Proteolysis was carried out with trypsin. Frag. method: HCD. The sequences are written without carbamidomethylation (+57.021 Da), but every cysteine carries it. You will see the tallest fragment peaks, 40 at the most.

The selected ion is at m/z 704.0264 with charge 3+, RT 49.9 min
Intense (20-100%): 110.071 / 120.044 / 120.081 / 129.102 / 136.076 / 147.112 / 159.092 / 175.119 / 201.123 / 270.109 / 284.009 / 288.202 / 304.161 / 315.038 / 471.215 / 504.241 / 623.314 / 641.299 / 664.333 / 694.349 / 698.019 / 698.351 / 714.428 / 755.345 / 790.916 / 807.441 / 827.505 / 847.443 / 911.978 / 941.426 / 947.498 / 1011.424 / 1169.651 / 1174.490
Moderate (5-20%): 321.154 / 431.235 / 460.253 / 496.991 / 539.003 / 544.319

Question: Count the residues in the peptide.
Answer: Its length is 18 residues.

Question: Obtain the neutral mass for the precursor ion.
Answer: Result 2109.057 Da; calc: (m/z − 1.00728) × 3.

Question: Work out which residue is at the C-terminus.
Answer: Arginine, i.e. R.

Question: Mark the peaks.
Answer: 175.119 [y1], 304.161 [y2], 504.241 [y4], 641.299 [y5], 321.154 [y5 2+], 755.345 [y6], 941.426 [y7], 471.215 [y7 2+], 790.916 [y13 2+], 911.978 [y15 2+], 947.498 [y16 2+], 1169.651 [b11], 270.109 [b3-H2O], 698.019 [precursor-H2O 3+], 698.351 [precursor-NH3 3+], 201.123 [internal LS], 110.071 [H immonium], 159.092 [W immonium]

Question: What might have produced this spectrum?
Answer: DTAELLRGLSLWNHAEER (near certain)

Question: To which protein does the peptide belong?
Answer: F-box/LRR-repeat protein 5 (FBXL5, Q9UKA1), residues 163 to 180.

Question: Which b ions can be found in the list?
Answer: b11.

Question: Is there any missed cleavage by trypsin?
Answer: 1 missed, following R7.

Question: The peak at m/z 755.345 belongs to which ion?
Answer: mz=755.345; ion=y6; description=the last 6 residues (NHAEER), charge 1+